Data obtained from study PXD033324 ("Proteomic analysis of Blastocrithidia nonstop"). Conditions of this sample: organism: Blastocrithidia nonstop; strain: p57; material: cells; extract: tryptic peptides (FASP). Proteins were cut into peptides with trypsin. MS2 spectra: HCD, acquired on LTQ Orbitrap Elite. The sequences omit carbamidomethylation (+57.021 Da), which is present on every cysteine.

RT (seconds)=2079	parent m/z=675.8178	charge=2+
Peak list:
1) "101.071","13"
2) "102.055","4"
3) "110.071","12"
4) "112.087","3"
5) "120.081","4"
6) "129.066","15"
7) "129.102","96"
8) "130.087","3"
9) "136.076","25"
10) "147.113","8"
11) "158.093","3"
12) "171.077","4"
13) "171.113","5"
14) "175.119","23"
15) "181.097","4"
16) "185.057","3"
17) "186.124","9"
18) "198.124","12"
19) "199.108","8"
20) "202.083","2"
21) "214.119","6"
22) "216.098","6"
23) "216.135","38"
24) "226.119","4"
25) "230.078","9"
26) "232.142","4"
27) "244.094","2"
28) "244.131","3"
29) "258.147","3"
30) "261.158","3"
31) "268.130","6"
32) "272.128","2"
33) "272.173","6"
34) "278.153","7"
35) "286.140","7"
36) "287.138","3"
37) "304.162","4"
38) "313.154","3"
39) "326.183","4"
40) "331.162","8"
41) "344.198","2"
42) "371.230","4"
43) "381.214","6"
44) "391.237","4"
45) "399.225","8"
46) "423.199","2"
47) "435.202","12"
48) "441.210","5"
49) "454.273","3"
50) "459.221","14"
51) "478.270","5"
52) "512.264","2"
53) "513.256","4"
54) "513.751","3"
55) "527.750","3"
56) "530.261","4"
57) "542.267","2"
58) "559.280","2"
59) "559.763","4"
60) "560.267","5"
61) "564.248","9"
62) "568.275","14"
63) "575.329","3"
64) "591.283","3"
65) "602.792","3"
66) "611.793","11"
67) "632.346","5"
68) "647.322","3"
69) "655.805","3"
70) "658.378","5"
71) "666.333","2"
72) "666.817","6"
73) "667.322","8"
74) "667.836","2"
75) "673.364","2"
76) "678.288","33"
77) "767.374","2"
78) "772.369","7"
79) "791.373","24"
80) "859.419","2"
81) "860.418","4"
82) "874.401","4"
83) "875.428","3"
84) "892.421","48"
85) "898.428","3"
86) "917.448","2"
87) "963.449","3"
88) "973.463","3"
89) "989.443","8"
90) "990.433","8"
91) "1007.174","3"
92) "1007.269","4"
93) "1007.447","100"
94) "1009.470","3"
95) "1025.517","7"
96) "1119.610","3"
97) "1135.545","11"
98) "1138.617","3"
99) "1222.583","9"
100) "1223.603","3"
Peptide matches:
* GASKDTLNEMER	0.50
* GASKDTINEMER	0.50
Ion assignments for the leading candidate: y1 = 175.119 | y2 = 304.162 | y3 = 435.202 | y4 = 564.248 | y5 = 678.288 | y6 = 791.373 | y7 = 892.421 | y8 = 1007.447 | y9 = 1135.545 | y9^2+ = 568.275 | y10 = 1222.583 | y10^2+ = 611.793 | b2 = 129.066 | b3 = 216.098 | b4 = 344.198 | b5 = 459.221 | b6 = 560.267 | y1-NH3 = 158.093 | y2-NH3 = 287.138 | y8-H2O = 989.443 | y9-NH3^2+ = 559.763 | y10-H2O^2+ = 602.792 | b4-H2O = 326.183 | b5-H2O = 441.210 | b6-NH3^2+ = 272.128 | b9-H2O = 898.428 | a2 = 101.071 | precursor-H2O^2+ = 666.817 | internal SK-H2O = 198.124 | internal SK = 216.135 | internal NE = 244.094 | internal KD = 244.131 | internal SKD-H2O = 313.154 | internal SKD = 331.162 | Imm-E = 102.055 | Imm-R-NH3 = 112.087 | precursor-H2O^2+ M+1 = 667.322